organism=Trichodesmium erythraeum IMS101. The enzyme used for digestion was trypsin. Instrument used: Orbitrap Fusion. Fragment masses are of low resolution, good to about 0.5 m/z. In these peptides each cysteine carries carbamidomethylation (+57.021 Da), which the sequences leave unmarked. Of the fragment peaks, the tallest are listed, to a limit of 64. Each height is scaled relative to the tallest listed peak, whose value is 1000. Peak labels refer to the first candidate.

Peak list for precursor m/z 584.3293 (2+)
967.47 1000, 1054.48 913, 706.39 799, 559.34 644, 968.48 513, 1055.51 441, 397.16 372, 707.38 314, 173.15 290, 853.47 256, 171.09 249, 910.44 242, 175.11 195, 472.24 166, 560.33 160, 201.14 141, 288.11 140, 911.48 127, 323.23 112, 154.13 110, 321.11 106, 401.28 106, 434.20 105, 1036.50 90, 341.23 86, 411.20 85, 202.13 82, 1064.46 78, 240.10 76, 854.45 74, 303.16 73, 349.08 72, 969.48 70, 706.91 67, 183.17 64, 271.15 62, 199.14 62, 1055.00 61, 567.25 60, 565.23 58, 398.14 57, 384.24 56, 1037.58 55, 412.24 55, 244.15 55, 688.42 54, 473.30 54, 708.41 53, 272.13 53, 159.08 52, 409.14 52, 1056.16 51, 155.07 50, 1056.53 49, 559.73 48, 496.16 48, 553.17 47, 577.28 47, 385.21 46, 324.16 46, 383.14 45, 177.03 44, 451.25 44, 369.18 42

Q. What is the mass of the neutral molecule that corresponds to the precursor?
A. (m/z − 1.00728) × 2 = 1166.644 Da.

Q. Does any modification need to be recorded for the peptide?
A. No.

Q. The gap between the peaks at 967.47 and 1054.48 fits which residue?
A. The observed gap, 87.01, agrees with the residue mass of serine (S), 87.03.

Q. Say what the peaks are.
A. 173.15 a(2), 175.11 y(1), 183.17 b(2)-H2O, 201.14 b(2), 240.10 b(3)-H2O, 288.11 y(2), 384.24 y(3)-NH3, 401.28 y(3), 434.20 a(5), 472.24 y(4), 473.30 y(4) M+1, 559.34 y(5), 688.42 y(6)-H2O, 706.39 y(6), 853.47 y(7), 854.45 y(7) M+1, 910.44 y(8), 911.48 y(8) M+1, 967.47 y(9), 968.48 y(9) M+1, 1036.50 y(10)-H2O, 1054.48 y(10)

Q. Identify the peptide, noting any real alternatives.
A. {"LSGGFFSALLR": "99%"}

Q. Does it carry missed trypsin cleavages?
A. Zero.

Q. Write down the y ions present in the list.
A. y1, y2, y3, y4, y5, y6, y7, y8, y9 and y10.

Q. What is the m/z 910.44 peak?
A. mz=910.44; ion=y(8); description=the last 8 residues (GFFSALLR), charge 1+